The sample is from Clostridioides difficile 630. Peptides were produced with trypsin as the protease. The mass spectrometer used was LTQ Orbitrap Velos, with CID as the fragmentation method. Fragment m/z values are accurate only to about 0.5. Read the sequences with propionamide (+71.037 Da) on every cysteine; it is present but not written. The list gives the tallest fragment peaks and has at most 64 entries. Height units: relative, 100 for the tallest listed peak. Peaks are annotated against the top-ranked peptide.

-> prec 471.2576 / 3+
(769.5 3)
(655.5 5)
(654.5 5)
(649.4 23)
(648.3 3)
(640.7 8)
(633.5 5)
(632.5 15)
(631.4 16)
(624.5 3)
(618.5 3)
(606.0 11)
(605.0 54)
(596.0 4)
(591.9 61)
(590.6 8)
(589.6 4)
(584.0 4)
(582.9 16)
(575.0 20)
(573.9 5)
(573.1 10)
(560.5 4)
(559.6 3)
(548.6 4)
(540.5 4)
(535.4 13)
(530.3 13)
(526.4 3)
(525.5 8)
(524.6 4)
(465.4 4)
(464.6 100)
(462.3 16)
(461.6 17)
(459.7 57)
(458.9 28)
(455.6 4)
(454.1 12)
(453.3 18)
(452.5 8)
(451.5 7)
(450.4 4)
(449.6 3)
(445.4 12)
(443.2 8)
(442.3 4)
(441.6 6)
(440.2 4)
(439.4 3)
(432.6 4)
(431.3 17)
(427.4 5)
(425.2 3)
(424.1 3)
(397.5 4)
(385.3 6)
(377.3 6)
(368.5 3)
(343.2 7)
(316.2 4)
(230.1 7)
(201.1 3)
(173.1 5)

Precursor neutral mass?
A neutral mass of 1410.751 Da follows from (m/z − 1.00728) × 3.

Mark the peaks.
y4 (431.3) | y5 +V (530.3) | y6 +T (631.4) | y6(2+) (316.2) | y9(2+) +KFY (535.4) | y10(2+) +I (591.9) | y11(2+) +D (649.4) | b2 +ND (230.1) | b3 +I (343.2) | b5 +KF (618.5) | y8-18(2+) (462.3) | y10-18(2+) (582.9) | b4-18 (453.3) | b10-18(2+) (575.0) | a4 (443.2)

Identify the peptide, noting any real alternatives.
NDIKFYTVNAVK [99%]

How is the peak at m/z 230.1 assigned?
Identity of m/z 230.1: b2 - the first 2 residues (ND), charge 1+.

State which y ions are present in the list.
y4, y5, y6, y9, y10 and y11.

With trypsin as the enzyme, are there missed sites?
1 in total, after K4.